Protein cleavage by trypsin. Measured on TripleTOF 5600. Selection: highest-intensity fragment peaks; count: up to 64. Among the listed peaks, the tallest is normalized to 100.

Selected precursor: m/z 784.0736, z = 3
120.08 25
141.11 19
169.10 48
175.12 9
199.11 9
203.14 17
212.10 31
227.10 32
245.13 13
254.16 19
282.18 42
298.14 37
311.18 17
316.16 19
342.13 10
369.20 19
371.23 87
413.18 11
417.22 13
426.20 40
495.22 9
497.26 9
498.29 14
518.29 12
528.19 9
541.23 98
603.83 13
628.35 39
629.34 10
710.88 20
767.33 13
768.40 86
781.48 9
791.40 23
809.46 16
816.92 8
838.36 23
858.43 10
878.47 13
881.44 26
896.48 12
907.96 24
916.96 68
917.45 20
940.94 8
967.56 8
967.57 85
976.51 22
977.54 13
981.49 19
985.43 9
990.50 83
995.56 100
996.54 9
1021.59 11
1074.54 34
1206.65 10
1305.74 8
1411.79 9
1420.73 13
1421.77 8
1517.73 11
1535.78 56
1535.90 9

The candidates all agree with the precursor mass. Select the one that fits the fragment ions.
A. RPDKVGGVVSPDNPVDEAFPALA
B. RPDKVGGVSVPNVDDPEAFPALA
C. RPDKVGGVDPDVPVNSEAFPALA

Which one? B, RPDKVGGVSVPNVDDPEAFPALA. In terms of matched b and y ions, the counts are 13 for A, 21 for B and 11 for C.

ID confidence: almost certain
Peak identities: 995.56 = b10+; 541.23 = int PNVDD; 371.23 = y4+; 768.40 = b15++; 967.57 = a10+; 990.50 = b19++; 916.96 = b18++; 1535.78 = b15+; 169.10 = int PA; 282.18 = int PAL; 426.20 = int PNVD; 298.14 = int PEA; 1074.54 = b21++; 227.10 = int PE; 212.10 = int PN; 881.44 = b17++; 120.08 = imm F; 907.96 = b18-H2O++; 710.88 = b14++; 254.16 = b2+; 369.20 = b3+; 981.49 = b19-H2O++; 203.14 = y2+; 809.46 = b8+; 498.29 = b10++; 603.83 = b12++; 245.13 = int FP; 878.47 = b9-H2O+; 977.54 = b10-H2O+; 1420.73 = b14+; 518.29 = y5+; 896.48 = b9+; 342.13 = int DPE; 1206.65 = b12+; 199.11 = int PE-CO; 816.92 = b16++; 1305.74 = b13+